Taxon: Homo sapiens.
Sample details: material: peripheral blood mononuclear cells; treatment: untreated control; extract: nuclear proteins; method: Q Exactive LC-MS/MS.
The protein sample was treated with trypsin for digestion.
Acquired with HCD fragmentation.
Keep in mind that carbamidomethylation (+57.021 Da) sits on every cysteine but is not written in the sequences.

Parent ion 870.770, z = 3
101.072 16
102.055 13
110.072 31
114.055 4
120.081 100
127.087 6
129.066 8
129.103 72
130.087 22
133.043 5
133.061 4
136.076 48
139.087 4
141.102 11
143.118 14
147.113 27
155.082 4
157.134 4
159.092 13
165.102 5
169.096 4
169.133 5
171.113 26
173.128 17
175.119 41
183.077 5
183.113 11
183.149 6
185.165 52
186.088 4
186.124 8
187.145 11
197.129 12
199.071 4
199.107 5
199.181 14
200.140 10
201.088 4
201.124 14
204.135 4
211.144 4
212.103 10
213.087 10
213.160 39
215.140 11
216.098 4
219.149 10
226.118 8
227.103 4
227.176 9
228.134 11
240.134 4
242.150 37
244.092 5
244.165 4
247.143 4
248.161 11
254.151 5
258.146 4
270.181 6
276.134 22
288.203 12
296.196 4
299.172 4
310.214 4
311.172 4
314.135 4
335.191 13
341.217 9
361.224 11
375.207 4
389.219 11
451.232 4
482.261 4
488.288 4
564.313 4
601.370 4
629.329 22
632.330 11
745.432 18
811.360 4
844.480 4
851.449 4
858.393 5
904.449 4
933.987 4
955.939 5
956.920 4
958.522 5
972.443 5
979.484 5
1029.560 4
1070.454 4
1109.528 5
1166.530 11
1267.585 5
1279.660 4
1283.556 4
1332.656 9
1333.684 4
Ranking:
* LVLGAFVGGSAGNSLTGHNNN(deam)FFSTK	65%
* LVLGAFVGGSAGNSLTGHNN(deam)NFFSTK	25%
The site of the modification is ambiguous.
Taxon: Homo sapiens
Measured neutral mass: 2609.288 Da
Fragment annotation, assuming the first:
immonium F 120.081
y1-H2O 129.103
a2 185.165
b2 213.160
LGA internal 242.150
immonium H 110.072
y1 147.113
GAF internal 276.134
y1-NH3 130.087
y5 629.329
y3 335.191
y3-H2O²⁺ 159.092
LGAF internal 389.219
y2 248.161
y10 1166.530
VLGA internal 341.217
VLG internal 270.181
y7 858.393
y11 1267.585
y8 972.443
y19²⁺ 955.939
b12 1029.560
y15-NH3²⁺ 811.360
GSA internal 216.098
b20²⁺ 933.987
b6 601.370
y4 482.261